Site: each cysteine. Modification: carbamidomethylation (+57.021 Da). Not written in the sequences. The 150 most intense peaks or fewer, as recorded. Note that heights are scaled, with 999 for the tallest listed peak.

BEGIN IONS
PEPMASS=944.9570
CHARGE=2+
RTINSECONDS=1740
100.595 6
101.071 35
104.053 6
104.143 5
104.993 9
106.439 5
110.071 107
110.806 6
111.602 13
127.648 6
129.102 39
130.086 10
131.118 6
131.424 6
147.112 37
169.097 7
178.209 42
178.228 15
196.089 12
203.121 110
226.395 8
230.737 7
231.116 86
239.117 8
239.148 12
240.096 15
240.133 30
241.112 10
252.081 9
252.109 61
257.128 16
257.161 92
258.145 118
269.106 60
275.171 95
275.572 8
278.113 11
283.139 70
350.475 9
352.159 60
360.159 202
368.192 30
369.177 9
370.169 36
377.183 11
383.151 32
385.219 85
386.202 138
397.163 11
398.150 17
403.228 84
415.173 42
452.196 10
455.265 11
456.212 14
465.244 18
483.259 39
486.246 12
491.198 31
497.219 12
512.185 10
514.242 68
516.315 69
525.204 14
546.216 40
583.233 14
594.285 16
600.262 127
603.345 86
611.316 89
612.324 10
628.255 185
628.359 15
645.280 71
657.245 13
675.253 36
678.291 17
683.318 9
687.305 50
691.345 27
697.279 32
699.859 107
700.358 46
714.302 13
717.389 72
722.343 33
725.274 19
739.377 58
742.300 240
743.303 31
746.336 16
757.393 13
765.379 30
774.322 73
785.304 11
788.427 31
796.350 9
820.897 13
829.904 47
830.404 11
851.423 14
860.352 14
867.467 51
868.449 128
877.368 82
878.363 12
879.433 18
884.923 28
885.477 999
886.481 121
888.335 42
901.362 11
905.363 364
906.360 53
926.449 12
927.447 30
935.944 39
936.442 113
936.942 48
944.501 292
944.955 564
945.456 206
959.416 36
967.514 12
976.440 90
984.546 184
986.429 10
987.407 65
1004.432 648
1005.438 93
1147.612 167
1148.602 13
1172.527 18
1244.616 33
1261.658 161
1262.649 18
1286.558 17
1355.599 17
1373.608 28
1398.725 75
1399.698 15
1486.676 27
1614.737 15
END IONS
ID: MVEMHNYVPANSLQQK (prob. 0.99)
Chemical formula: C81H129N23O25S2
Share of listed intensity explained: 86%
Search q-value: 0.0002
Observed mass: 1887.899 Da
Residues whose order the peaks leave open: none
Ions assigned:
m/z 147.112: y1
m/z 275.171: y2
m/z 403.228: y3
m/z 516.315: y4
m/z 603.345: y5
m/z 717.389: y6
m/z 788.427: y7
m/z 885.477: y8
m/z 984.546: y9
m/z 1147.612: y10
m/z 1261.658: y11
m/z 1398.725: y12
m/z 699.859: y12++
m/z 765.379: y13++
m/z 829.904: y14++
m/z 879.433: y15++
m/z 231.116: b2
m/z 360.159: b3
m/z 491.198: b4
m/z 628.255: b5
m/z 742.300: b6
m/z 905.363: b7
m/z 1004.432: b8
m/z 1172.527: b10
m/z 1286.558: b11
m/z 1373.608: b12
m/z 687.305: b12++
m/z 1486.676: b13
m/z 1614.737: b14
m/z 129.102: y1-H2O
m/z 130.086: y1-NH3
m/z 257.161: y2-H2O
m/z 258.145: y2-NH3
m/z 385.219: y3-H2O
m/z 386.202: y3-NH3
m/z 867.467: y8-H2O
m/z 868.449: y8-NH3
m/z 967.514: y9-NH3
m/z 1244.616: y11-NH3
m/z 691.345: y12-NH3++
m/z 820.897: y14-H2O++
m/z 725.274: b6-NH3
m/z 888.335: b7-NH3
m/z 986.429: b8-H2O
m/z 987.407: b8-NH3
m/z 1355.599: b12-H2O
m/z 678.291: b12-H2O++
m/z 203.121: a2
m/z 600.262: a5
m/z 714.302: a6
m/z 877.368: a7
m/z 976.440: a8
m/z 935.944: precursor-H2O++
m/z 936.442: precursor-NH3++
m/z 944.955: precursor++
m/z 169.097: int(PA)
m/z 241.112: int(MH-CO)
m/z 252.109: int(HN)
m/z 257.128: int(QQ)
m/z 269.106: int(MH)
m/z 278.113: int(NY)
m/z 283.139: int(PAN)
m/z 370.169: int(PANS)
m/z 377.183: int(NYV)
m/z 383.151: int(MHN)
m/z 398.150: int(EMH)
m/z 415.173: int(HNY)
m/z 483.259: int(PANSL)
m/z 497.219: int(VEMH)
m/z 512.185: int(EMHN)
m/z 514.242: int(HNYV)
m/z 546.216: int(MHNY)
m/z 611.316: int(PANSLQ)
m/z 101.071: immonium Q
m/z 104.053: immonium M
m/z 110.071: immonium H
m/z 612.324: int(PANSLQ) 13C
m/z 700.358: y12++ 13C
m/z 743.303: b6 13C
m/z 830.404: y14++ 13C
m/z 878.363: a7 13C
m/z 886.481: y8 13C
m/z 906.360: b7 13C
m/z 936.942: precursor-NH3++ 13C
m/z 945.456: precursor++ 13C
m/z 1005.438: b8 13C
m/z 1148.602: y10 13C
m/z 1262.649: y11 13C

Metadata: Sample conditions: run type: standard; material: synthetic tryptic peptide pool. Data were collected with HCD fragmentation on Orbitrap Fusion ETD. Sample: chemically synthesised peptides.